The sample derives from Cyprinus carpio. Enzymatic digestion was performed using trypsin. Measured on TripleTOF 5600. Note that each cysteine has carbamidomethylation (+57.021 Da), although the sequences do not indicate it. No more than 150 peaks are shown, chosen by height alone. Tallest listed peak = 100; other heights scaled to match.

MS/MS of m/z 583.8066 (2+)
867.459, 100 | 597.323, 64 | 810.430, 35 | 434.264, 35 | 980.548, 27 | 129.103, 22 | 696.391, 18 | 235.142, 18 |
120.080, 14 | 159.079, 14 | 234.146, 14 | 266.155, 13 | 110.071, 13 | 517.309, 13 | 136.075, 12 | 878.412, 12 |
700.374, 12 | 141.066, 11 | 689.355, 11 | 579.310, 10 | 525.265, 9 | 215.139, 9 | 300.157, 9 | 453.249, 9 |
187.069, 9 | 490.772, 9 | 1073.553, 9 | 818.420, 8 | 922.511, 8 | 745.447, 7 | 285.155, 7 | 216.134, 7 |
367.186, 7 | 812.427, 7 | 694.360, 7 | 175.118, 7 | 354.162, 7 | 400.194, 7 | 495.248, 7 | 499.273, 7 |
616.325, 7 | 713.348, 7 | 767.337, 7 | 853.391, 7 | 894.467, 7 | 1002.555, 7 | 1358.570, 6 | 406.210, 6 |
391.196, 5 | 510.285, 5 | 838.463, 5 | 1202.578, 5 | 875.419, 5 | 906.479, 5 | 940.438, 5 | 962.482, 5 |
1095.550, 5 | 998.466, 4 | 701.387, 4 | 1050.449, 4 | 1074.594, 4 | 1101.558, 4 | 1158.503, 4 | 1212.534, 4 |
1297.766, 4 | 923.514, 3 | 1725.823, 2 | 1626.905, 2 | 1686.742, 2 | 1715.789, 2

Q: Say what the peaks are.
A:
| m/z | ion |
|---|---|
| 867.459 | y_8 |
| 597.323 | y_5 |
| 810.430 | y_7 |
| 434.264 | y_4 |
| 980.548 | y_9 |
| 129.103 | y_1-H2O |
| 696.391 | y_6 |
| 159.079 | a_2 |
| 234.146 | y_2 |
| 136.075 | imm. Y |
| 579.310 | y_5-H2O |
| 300.157 | b_3 |
| 187.069 | b_2 |
| 490.772 | y_9++ |
| 285.155 | internal-LGN |
| 216.134 | y_2-H2O |
| 1095.550 | y_10 |

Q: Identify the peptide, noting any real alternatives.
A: ADLGNVYSISK
Posterior probability: 0.99
Close rivals: none close

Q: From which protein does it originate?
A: Si:ch73-359m17.2 (LOC109063680, A0A8C1GA64), residues 81 to 91 (shared; other genes: 2).

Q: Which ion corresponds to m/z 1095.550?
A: m/z 1095.550 represents y_10, namely the last 10 residues (DLGNVYSISK), charge 1+.

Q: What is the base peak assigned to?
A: The identity of the m/z 867.459 peak is y_8: the last 8 residues (GNVYSISK), charge 1+.

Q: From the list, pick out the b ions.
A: b2 and b3.